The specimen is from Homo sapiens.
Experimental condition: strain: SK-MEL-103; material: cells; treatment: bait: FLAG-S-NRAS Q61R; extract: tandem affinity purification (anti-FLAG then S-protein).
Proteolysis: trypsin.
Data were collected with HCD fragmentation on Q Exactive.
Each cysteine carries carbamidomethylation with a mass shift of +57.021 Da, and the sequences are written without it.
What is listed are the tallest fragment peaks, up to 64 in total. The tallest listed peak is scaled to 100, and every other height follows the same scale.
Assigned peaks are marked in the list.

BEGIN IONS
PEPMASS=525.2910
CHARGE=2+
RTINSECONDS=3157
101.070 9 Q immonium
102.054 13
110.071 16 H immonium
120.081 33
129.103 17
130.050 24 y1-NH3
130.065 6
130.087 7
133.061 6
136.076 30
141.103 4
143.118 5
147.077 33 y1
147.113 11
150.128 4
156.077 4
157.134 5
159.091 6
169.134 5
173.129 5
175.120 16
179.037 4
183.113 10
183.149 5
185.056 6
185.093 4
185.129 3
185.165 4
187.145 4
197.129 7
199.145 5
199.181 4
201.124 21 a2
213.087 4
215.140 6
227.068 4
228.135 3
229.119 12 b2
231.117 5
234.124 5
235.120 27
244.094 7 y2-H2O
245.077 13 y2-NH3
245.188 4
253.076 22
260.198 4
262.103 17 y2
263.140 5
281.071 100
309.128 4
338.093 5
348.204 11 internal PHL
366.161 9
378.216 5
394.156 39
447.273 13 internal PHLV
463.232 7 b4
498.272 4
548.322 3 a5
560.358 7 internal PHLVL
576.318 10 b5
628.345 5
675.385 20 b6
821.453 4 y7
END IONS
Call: LDPHLVLDQ (confident)
PTMs: none
Molecular formula: C47H76N12O15
Calculated monoisotopic mass: 1048.5553 Da
Precursor error: +11.6 ppm
Matched intensity: 32%
Bond coverage: 6 of 8
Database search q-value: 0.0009
Observed mass: 1048.567 Da
Cleavage: one end was not made by the enzyme